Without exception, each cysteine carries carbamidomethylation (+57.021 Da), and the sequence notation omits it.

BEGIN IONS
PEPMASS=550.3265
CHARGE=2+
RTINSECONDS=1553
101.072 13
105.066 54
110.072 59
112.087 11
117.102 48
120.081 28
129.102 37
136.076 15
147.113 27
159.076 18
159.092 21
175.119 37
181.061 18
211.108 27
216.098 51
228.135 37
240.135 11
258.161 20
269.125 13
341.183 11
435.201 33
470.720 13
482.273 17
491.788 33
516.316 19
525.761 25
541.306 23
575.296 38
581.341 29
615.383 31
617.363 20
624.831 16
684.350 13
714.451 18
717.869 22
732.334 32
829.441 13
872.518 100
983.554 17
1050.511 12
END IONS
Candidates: {"VQGTVVNVGVK": 0.99}
Modifications: none
Chemical formula: C48H86N14O15
Mass error: -1.1 ppm
Matched intensity: 33%
Backbone bonds with an ion: 5 of 10
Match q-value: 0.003
Precursor neutral mass: 1098.638 Da
Peak assignments: 101.072 [imm. Q], 129.102 [y1-H2O], 147.113 [y1], 211.108 [b2-NH3], 228.135 [b2], 491.788 [y10-H2O++], 516.316 [y5], 615.383 [y6], 714.451 [y7], 872.518 [y9], 983.554 [y10-NH3]

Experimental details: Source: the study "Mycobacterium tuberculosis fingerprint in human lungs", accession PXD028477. Organisms in this study: Homo sapiens and Mycobacterium tuberculosis H37Rv. The sample: material: exhaled breath condensate; extract: total protein, trypsin digest. The proteins underwent trypsin digestion. Spectra from Q Exactive HF-X.